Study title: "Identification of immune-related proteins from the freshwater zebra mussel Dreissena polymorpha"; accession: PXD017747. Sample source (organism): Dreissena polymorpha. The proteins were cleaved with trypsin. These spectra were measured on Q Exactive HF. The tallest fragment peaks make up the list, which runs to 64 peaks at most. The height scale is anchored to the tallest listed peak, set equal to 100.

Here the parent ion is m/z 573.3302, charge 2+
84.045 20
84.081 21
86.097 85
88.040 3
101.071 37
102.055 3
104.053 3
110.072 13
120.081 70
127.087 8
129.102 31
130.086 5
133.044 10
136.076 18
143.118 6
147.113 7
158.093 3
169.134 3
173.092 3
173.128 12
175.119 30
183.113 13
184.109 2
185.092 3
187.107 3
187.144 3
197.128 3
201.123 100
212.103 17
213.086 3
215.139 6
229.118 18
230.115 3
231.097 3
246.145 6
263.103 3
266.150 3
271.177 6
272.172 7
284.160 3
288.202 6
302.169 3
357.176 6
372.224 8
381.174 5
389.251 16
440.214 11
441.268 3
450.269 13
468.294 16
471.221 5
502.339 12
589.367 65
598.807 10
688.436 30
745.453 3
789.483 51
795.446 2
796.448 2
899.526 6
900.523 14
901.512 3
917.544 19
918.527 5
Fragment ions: 84.045 is imm. Q-NH3 | 86.097 is imm. L/I | 88.040 is a1 | 101.071 is imm. Q | 158.093 is y1-NH3 | 175.119 is y1 | 187.107 is int VS | 187.144 is int IT-CO | 197.128 is int IT-H2O | 201.123 is a2 | 212.103 is int QT-H2O | 215.139 is int IT | 229.118 is b2 | 230.115 is int QT | 271.177 is y2-NH3 | 284.160 is int SIT-H2O | 288.202 is y2 | 302.169 is int SIT | 357.176 is b3 | 372.224 is y3-NH3 | 389.251 is y3 | 440.214 is b4-H2O | 450.269 is y8-H2O²⁺ | 502.339 is y4 | 589.367 is y5 | 688.436 is y6 | 789.483 is y7 | 899.526 is y8-H2O | 900.523 is y8-NH3 | 917.544 is y8
Best hit: DLQTVSITLR
Match confidence: 0.99
Molecular formula: C49H88N14O17; Precursor error: +0.6 ppm; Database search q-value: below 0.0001; Protein match: Prohibitin (DPMN_007351, A0A9D4RVY5); Protein positions: 30-39